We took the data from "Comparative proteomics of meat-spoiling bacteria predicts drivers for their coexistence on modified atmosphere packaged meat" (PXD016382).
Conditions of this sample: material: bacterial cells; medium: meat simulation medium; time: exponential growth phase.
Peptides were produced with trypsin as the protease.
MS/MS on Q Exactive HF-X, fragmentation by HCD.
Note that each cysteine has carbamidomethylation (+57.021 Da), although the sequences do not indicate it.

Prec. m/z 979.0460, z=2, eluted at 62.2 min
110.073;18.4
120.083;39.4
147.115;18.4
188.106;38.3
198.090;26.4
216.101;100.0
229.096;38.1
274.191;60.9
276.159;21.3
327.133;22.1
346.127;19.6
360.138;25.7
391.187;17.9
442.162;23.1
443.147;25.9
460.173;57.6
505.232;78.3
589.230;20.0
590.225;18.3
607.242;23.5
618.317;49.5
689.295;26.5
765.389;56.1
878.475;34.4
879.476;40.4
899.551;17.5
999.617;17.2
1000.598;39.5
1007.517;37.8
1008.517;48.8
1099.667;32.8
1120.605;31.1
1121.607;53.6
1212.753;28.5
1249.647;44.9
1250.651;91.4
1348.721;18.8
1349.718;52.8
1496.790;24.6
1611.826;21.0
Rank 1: NNMANSLLVTGAILGVN(deam)VR (highly likely, 85%)
Modifications: deamidation on N17
Elemental formula: C83H145N25O27S
Calculated mass: 1956.0462 Da
Precursor error: +15.9 ppm
Matched intensity: 17%
Bond coverage: 7 of 18
Observed mass: 1956.077 Da
Peak assignments:
* 229.096 = b2
* 274.191 = y2
* 360.138 = b3
* 899.551 = y9
* 1000.598 = y10
* 1099.667 = y11
* 1212.753 = y12